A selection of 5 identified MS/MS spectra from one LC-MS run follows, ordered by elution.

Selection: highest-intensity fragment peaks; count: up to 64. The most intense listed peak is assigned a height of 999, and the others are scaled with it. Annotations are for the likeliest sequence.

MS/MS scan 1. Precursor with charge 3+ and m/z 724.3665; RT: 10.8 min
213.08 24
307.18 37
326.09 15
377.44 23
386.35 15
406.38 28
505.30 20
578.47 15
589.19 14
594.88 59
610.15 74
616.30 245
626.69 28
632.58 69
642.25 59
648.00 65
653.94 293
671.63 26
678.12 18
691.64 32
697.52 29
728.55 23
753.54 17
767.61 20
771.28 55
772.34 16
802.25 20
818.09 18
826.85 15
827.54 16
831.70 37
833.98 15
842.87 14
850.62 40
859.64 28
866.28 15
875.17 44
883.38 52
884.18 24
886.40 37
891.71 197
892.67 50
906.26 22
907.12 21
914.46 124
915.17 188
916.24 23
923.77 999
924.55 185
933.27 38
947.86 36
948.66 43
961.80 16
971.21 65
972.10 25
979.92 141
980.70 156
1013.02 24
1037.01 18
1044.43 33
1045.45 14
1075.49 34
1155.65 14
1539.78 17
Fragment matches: 307.18 -> y_2, 642.25 -> y_5, 771.28 -> y_6, 886.40 -> y_7, 1044.43 -> y_9, 923.77 -> y_16++, 979.92 -> y_17++, 653.94 -> y_17+++, 213.08 -> b_2, 883.38 -> b_16++, 933.27 -> b_17++, 1013.02 -> b_18++, 914.46 -> y_16-H2O++, 616.30 -> y_16+++ or b_17-H2O+++, 772.34 -> y_6 M+1, 1045.45 -> y_9 M+1
Match: VLLPSKDVM[Oxidation]QGTDEHVVC[Carbamidomethyl]K
Confidence: 0.99
Could also be: n/a

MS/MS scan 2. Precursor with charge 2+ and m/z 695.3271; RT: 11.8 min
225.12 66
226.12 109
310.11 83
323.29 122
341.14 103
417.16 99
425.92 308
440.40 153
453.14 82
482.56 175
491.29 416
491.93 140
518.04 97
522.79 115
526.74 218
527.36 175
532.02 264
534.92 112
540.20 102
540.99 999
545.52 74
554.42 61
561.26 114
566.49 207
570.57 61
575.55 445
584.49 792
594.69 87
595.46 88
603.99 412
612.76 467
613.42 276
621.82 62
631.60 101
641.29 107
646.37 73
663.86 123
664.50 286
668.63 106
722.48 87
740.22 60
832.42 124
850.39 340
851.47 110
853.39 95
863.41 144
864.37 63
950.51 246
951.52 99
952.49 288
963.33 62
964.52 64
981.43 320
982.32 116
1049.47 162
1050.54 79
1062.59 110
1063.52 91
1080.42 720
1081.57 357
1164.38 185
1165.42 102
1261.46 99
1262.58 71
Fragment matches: 310.11 -> y_3, 540.20 -> y_5, 863.41 -> y_8, 950.51 -> y_9, 1049.47 -> y_10, 1164.38 -> y_11, 1261.46 -> y_12, 631.60 -> y_12++, 226.12 -> b_2, 341.14 -> b_3, 440.40 -> b_4, 527.36 -> b_5, 664.50 -> b_6, 850.39 -> b_8, 425.92 -> b_8++, 981.43 -> b_9, 491.29 -> b_9++, 1080.42 -> b_10, 540.99 -> b_10++, 584.49 -> b_11++, 612.76 -> b_12++, 323.29 -> b_3-H2O, 646.37 -> b_6-H2O, 832.42 -> b_8-H2O, 963.33 -> b_9-H2O, 964.52 -> b_9-NH3, 1062.59 -> b_10-H2O, 851.47 -> b_8 M+1, 864.37 -> y_8 M+1, 951.52 -> y_9 M+1, 982.32 -> b_9 M+1, 1050.54 -> y_10 M+1, 1081.57 -> b_10 M+1, 1165.42 -> y_11 M+1, 1262.58 -> y_12 M+1
Match: KPDVSHGEMVSGF
Confidence: 0.99
Could also be: n/a

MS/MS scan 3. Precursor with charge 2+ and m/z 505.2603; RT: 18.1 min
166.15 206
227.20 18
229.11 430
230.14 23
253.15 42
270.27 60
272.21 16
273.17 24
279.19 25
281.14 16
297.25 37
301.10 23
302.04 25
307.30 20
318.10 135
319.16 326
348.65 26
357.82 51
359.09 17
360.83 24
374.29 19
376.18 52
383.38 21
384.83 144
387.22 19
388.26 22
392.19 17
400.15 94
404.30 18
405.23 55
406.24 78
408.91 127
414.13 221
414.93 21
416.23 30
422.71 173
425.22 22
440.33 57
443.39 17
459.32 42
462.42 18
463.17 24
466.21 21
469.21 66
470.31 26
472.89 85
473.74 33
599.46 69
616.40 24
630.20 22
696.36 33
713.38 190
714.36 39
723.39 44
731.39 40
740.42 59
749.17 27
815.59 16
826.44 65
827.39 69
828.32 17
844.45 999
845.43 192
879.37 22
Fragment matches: 166.15 -> y_1, 297.25 -> y_2, 740.42 -> y_6, 270.27 -> b_2, 383.38 -> b_3, 599.46 -> b_5, 713.38 -> b_6, 844.45 -> b_7, 422.71 -> b_7++, 279.19 -> y_2-H2O, 723.39 -> y_6-NH3, 253.15 -> b_2-NH3, 696.36 -> b_6-NH3, 826.44 -> b_7-H2O, 827.39 -> b_7-NH3, 714.36 -> b_6 M+1, 828.32 -> b_7-NH3 M+1, 845.43 -> b_7 M+1
Match: IRITDNMF
Confidence: 0.98
Could also be: n/a

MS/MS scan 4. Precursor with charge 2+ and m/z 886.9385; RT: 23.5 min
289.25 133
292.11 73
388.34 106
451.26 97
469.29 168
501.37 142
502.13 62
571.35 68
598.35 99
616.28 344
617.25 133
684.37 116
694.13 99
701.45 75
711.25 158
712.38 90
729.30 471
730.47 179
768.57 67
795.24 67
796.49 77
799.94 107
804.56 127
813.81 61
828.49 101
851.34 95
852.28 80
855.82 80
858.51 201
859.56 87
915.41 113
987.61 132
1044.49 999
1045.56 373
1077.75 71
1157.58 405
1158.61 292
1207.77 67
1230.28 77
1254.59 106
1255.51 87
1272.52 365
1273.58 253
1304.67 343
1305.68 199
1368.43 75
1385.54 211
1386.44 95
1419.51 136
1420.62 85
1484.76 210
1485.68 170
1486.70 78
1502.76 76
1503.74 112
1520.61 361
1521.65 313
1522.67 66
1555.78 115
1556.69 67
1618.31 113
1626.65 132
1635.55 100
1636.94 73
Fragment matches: 289.25 -> y_3, 388.34 -> y_4, 501.37 -> y_5, 858.51 -> y_8, 987.61 -> y_9, 1044.49 -> y_10, 1157.58 -> y_11, 1304.67 -> y_12, 1419.51 -> y_13, 1520.61 -> y_14, 1635.55 -> y_15, 469.29 -> b_4, 915.41 -> b_8, 1272.52 -> b_11, 1385.54 -> b_12, 1484.76 -> b_13, 1555.78 -> b_14, 1626.65 -> b_15, 813.81 -> b_15++, 1502.76 -> y_14-H2O, 1503.74 -> y_14-NH3, 451.26 -> b_4-H2O, 711.25 -> b_6-H2O, 1254.59 -> b_11-H2O, 598.35 -> b_5-H2O or y_6-H2O, 616.28 -> y_6 or b_5, 729.30 -> b_6 or y_7, 712.38 -> b_6-H2O M+1, 859.56 -> y_8 M+1, 1045.56 -> y_10 M+1, 1158.61 -> y_11 M+1, 1255.51 -> b_11-H2O M+1, 1273.58 -> b_11 M+1, 1305.68 -> y_12 M+1, 1386.44 -> b_12 M+1, 1420.62 -> y_13 M+1, 1485.68 -> b_13 M+1, 1521.65 -> y_14 M+1, 1556.69 -> b_14 M+1
Match: HDTDFLGEELDIVAAK
Confidence: 0.99
Could also be: n/a

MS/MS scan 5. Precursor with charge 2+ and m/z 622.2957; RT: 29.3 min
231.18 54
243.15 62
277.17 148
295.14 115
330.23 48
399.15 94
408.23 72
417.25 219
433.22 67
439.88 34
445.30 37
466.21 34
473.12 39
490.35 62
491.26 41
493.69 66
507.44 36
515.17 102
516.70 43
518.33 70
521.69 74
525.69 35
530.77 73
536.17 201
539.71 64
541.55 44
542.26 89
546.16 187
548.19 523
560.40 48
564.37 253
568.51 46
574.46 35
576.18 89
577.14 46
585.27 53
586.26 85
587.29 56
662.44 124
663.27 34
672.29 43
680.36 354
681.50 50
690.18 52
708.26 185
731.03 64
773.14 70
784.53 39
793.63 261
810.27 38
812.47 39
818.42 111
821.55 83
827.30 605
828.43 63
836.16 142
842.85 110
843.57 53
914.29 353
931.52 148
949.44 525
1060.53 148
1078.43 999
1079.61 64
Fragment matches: 295.14 -> y_2, 408.23 -> y_3, 536.17 -> y_4, 680.36 -> y_6, 827.30 -> y_7, 914.29 -> y_8, 330.23 -> b_3, 417.25 -> b_4, 564.37 -> b_5, 708.26 -> b_7, 836.16 -> b_8, 949.44 -> b_9, 1078.43 -> b_10, 277.17 -> y_2-H2O, 518.33 -> y_4-H2O, 810.27 -> y_7-NH3, 399.15 -> b_4-H2O, 546.16 -> b_5-H2O, 690.18 -> b_7-H2O, 818.42 -> b_8-H2O, 931.52 -> b_9-H2O, 1060.53 -> b_10-H2O, 681.50 -> y_6 M+1, 828.43 -> y_7 M+1, 1079.61 -> b_10 M+1
Match: TDLSFGSQIEF
Confidence: 0.99
Could also be: n/a

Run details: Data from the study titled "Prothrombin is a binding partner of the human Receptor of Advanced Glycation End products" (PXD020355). Sample source (organism): Homo sapiens. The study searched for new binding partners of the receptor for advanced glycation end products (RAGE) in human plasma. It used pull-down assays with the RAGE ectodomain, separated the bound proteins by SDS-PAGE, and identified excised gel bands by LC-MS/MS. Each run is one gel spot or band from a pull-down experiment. Recorded for this sample: material: plasma; extract: pull-down eluate, SDS-PAGE gel band, trypsin and chymotrypsin in-gel digest; fraction: gel spot 5. Protease for the digest: trypsin. Mass spectrometer LTQ Orbitrap, fragmentation CID. Expect fragment mass errors of up to 0.5 m/z.